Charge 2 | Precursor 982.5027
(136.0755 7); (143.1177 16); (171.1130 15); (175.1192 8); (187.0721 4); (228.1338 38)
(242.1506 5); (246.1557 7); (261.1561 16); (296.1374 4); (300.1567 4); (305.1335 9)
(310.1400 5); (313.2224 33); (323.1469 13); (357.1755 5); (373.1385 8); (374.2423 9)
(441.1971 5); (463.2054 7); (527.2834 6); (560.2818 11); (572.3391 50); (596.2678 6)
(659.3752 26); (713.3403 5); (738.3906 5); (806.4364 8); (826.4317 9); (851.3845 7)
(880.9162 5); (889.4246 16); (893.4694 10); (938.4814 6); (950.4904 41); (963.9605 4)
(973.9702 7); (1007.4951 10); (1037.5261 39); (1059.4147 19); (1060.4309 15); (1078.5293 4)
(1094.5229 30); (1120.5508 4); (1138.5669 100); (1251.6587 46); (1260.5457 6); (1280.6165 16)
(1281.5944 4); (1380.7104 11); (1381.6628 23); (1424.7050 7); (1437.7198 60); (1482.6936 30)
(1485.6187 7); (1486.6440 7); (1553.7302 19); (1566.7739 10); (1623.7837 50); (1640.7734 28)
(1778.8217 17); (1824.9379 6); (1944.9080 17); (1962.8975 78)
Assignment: VAGIGEGEITSGSFSPTLNK
Probability: 99%
Modified residues: none | Elemental formula: C85H138N22O31 | Calculated monoisotopic mass: 1962.9898 Da | Mass error: +0.5 ppm | Cleavages seen: 16 of 19 | Protein: Aminomethyltransferase (gcvT, Q9HTX5) | Precursor neutral mass: 1962.991 Da | Residues whose order the peaks leave open: V1-A2, P16-T17, N19-K20
Assignments:
(136.0755 7) = unknown; (143.1177 16) = a2; (171.1130 15) = b2; (175.1192 8) = unknown; (187.0721 4) = int. GE; (228.1338 38) = b3
(242.1506 5) = int. AGI; (246.1557 7) = unknown; (261.1561 16) = y2; (296.1374 4) = unknown; (300.1567 4) = int. IGE; (305.1335 9) = unknown
(310.1400 5) = unknown; (313.2224 33) = unknown; (323.1469 13) = unknown; (357.1755 5) = int. GIGE; (373.1385 8) = int. GEGE; (374.2423 9) = y3
(441.1971 5) = unknown; (463.2054 7) = unknown; (527.2834 6) = b6; (560.2818 11) = unknown; (572.3391 50) = y5; (596.2678 6) = unknown
(659.3752 26) = y6; (713.3403 5) = b8; (738.3906 5) = unknown; (806.4364 8) = y7; (826.4317 9) = b9; (851.3845 7) = unknown
(880.9162 5) = unknown; (889.4246 16) = unknown; (893.4694 10) = y8; (938.4814 6) = unknown; (950.4904 41) = y9; (963.9605 4) = unknown
(973.9702 7) = unknown; (1007.4951 10) = unknown; (1037.5261 39) = y10; (1059.4147 19) = unknown; (1060.4309 15) = unknown; (1078.5293 4) = unknown
(1094.5229 30) = unknown; (1120.5508 4) = y11-H2O; (1138.5669 100) = y11; (1251.6587 46) = y12; (1260.5457 6) = unknown; (1280.6165 16) = unknown
(1281.5944 4) = unknown; (1380.7104 11) = y13; (1381.6628 23) = unknown; (1424.7050 7) = unknown; (1437.7198 60) = y14; (1482.6936 30) = unknown
(1485.6187 7) = unknown; (1486.6440 7) = unknown; (1553.7302 19) = unknown; (1566.7739 10) = y15; (1623.7837 50) = y16; (1640.7734 28) = unknown
(1778.8217 17) = unknown; (1824.9379 6) = unknown; (1944.9080 17) = unknown; (1962.8975 78) = unknown

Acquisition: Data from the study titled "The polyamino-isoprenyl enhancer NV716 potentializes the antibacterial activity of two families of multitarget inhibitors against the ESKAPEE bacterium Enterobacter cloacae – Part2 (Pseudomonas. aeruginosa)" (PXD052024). Taxon: Pseudomonas aeruginosa BWHPSA046. Sample conditions: strain: PAO1; material: total cell lysate; extract: streptavidin enrichment of desthiobiotin-clicked proteins. Peptides were generated by digestion with trypsin. The instrument was Q Exactive Plus. These are deconvoluted peaks, so an ion of higher charge, the precursor included, can appear at its 1+ m/z.